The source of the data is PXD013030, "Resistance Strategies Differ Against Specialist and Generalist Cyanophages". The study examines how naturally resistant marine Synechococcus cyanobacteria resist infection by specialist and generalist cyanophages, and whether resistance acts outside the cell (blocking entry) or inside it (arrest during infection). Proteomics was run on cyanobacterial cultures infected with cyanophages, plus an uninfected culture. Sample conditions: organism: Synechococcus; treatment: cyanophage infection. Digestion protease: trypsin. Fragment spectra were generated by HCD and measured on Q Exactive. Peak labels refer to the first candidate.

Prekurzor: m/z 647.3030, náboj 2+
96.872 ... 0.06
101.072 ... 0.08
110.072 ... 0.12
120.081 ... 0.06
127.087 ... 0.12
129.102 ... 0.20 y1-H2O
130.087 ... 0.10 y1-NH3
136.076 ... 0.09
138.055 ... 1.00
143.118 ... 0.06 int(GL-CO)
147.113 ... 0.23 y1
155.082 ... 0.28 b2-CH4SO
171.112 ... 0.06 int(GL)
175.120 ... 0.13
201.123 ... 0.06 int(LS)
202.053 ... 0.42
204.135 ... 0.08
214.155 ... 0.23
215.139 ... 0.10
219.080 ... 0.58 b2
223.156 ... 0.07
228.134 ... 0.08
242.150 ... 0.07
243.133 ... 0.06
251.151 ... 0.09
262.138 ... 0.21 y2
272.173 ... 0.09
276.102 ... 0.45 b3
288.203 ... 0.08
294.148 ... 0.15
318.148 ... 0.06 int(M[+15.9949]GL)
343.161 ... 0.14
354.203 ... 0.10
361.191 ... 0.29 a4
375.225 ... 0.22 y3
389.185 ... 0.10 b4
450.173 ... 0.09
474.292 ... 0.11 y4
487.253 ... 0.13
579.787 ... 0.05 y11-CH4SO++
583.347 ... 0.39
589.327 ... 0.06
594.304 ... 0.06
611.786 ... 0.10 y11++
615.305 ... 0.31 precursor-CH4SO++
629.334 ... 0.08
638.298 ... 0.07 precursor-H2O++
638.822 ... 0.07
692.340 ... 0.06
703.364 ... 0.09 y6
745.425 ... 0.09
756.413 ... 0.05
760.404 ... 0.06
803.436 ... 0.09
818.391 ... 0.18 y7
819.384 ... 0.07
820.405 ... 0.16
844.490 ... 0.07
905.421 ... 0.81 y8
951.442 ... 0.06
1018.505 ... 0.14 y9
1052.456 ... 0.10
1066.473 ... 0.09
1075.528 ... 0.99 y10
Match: AM[+15.9949]GLSDNDVLDK (0.99)
Modified residues: oxidation on M2
Calculated monoisotopic mass: 1292.5918 Da
Matched intensity: 53%
Measured neutral mass: 1292.591 Da